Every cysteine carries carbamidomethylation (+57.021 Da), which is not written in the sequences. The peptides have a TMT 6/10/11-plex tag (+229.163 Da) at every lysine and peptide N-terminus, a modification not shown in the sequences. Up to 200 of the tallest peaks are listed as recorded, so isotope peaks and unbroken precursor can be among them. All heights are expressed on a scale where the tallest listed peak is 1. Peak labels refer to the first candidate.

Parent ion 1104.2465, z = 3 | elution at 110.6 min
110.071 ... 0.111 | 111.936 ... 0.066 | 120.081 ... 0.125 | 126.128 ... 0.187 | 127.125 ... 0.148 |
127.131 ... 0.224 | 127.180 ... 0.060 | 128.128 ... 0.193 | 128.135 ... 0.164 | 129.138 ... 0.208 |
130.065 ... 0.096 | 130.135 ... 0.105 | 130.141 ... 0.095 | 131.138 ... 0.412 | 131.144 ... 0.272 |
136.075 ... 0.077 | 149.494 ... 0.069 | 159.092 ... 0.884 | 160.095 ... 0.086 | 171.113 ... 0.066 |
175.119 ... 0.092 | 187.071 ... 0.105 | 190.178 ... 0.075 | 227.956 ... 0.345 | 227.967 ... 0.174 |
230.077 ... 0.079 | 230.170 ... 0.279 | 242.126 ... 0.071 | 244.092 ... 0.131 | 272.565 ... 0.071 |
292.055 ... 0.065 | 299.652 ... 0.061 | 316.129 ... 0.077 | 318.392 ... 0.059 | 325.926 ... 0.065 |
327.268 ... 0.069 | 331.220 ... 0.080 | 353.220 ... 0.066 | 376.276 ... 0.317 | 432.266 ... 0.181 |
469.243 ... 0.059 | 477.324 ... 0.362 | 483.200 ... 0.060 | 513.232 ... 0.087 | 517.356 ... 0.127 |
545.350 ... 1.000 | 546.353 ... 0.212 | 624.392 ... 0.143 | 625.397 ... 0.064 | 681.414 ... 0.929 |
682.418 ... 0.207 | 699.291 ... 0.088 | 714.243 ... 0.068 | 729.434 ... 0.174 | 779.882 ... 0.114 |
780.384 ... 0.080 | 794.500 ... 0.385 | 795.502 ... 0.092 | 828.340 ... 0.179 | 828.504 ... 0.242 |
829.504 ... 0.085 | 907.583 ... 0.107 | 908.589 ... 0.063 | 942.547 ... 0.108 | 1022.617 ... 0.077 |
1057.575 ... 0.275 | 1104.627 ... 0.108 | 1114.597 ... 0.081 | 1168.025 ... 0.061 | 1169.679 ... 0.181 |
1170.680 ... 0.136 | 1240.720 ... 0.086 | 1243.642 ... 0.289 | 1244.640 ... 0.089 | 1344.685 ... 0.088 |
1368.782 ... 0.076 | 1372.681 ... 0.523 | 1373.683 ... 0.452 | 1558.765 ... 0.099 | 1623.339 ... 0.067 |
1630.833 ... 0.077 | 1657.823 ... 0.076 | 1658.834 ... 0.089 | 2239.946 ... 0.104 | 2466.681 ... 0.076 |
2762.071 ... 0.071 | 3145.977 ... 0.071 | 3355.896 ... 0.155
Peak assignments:
376.276 → y1
477.324 → y2
624.392 → y3
681.414 → y4
794.500 → y5
907.583 → y6
1022.617 → y7
1169.679 → y8
1240.720 → y9
1368.782 → y10
331.220 → b1
432.266 → b2
545.350 → b3
729.434 → b5
828.504 → b6
942.547 → b7
1057.575 → b8
1114.597 → b9
1243.642 → b10
1372.681 → b11
1558.765 → b12
1657.823 → b13
517.356 → a3
1344.685 → a11
171.113 → int. VA
187.071 → int. GE
230.077 → int. ND
244.092 → int. DQ
316.129 → int. EW
513.232 → int. PSVND
120.081 → Imm-F
159.092 → Imm-W
230.170 → cleaved tag
126.128 → tag reporter
127.125 → tag reporter
127.131 → tag reporter
128.128 → tag reporter
128.135 → tag reporter
129.138 → tag reporter
130.135 → tag reporter
130.141 → tag reporter
131.138 → tag reporter
131.144 → tag reporter
160.095 → Imm-W isotope
546.353 → b3 isotope
625.397 → y3 isotope
682.418 → y4 isotope
795.502 → y5 isotope
829.504 → b6 isotope
908.589 → y6 isotope
1170.680 → y8 isotope
1244.640 → b10 isotope
1373.683 → b11 isotope
1658.834 → b13 isotope
Best match: TTIPSVNDGEEWVAVDQAFDILGFTK (0.99)
Modified residues: only the fixed ones
Elemental formula: C145[13C]8H234N32[15N]2O47
Calculated mass: 3309.7175 Da
Error: +0.1 ppm
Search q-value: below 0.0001
Source protein: Isoform 7b of Myosin heavy chain, muscle (Mhc, P05661-5)
Position in protein: 317-342
Order not shown by the fragments: P4-S5, A14-D16

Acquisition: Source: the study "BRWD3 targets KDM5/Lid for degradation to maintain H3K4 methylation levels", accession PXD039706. The sample comes from Drosophila melanogaster. Recorded for this sample: material: embryos; time: 18-24 h after egg laying; extract: anti-HA immunoprecipitation; mixed conditions: BRWD3-HA IP and Oregon-R control IP, 3 replicates each. The digest was prepared with trypsin. The spectra come from Orbitrap Fusion, and fragmentation was by HCD.